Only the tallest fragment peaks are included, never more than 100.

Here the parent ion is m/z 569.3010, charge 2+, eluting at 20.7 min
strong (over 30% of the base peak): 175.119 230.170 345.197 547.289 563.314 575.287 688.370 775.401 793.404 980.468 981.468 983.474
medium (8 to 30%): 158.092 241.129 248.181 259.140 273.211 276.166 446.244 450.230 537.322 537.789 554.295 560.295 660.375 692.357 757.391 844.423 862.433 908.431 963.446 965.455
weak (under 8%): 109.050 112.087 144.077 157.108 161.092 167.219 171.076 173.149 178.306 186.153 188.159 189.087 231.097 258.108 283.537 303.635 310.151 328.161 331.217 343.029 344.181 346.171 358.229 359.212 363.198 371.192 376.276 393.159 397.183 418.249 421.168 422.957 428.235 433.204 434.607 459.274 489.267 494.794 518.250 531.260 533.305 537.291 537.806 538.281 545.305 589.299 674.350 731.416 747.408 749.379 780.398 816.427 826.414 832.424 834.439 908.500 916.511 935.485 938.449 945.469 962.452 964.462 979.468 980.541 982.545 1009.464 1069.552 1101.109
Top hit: (tmt)-DTEISSTR
Estimated confidence: confident
Modified residues: a TMT 6/10/11-plex tag on the N-terminus; Chemical formula: C43[13C]4H81N12[15N]O19; Mass error: -0.2 ppm; Matched intensity: 61%; Neutral mass: 1136.587 Da; Residues the ladder does not order: none
Peak labels:
m/z 112.09: imm. R-NH3
m/z 157.11: y1-H2O
m/z 158.09: y1-NH3
m/z 161.09: internal ST-CO
m/z 171.08: internal ST-H2O
m/z 175.12: y1
m/z 189.09: internal ST
m/z 230.17: intact tag
m/z 231.10: internal TE
m/z 259.14: y2-NH3
m/z 276.17: y2
m/z 344.18: internal TEI
m/z 345.20: b1
m/z 346.17: y3-NH3
m/z 363.20: y3
m/z 418.25: a2
m/z 428.24: b2-H2O
m/z 433.20: y4-NH3
m/z 446.24: b2
m/z 450.23: y4
m/z 545.31: y5-H2O
m/z 547.29: a3
m/z 560.30: p-H2O++
m/z 563.31: y5
m/z 575.29: b3
m/z 660.38: a4
m/z 674.35: y6-H2O
m/z 688.37: b4
m/z 692.36: y6
m/z 747.41: a5
m/z 757.39: b5-H2O
m/z 775.40: b5
m/z 793.40: y7
m/z 834.44: a6
m/z 844.42: b6-H2O
m/z 862.43: b6
m/z 945.47: b7-H2O

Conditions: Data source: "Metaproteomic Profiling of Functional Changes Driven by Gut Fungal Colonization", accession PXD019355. In terms of species, the sample is from Mus musculus. Recorded for this sample: material: jejunal tissue. Digestion was done with trypsin. MS/MS on Orbitrap Fusion Lumos, fragmentation by HCD.